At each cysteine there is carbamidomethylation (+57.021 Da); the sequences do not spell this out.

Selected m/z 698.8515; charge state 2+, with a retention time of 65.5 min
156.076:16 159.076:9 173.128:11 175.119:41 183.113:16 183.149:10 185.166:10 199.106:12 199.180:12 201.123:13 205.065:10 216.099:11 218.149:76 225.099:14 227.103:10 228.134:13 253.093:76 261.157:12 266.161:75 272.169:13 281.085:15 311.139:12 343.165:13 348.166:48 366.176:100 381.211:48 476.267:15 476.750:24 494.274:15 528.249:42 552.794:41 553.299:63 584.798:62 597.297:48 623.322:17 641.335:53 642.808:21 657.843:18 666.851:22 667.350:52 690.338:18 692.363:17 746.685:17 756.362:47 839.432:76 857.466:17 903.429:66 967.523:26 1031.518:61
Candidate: unknown
Observed mass: 1395.688 Da

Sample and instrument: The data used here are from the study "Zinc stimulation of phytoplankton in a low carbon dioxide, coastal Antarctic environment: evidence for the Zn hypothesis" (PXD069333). Shipboard incubation experiments with natural coastal Antarctic phytoplankton communities tested whether zinc, iron and vitamin B12 limit growth. Seawater was amended with iron, zinc, B12, combinations, or the iron chelator desferrioxamine B, and the biomass was analysed by metaproteomics to detect zinc and iron stress proteins. Protease: trypsin. Acquisition was done on Orbitrap Fusion.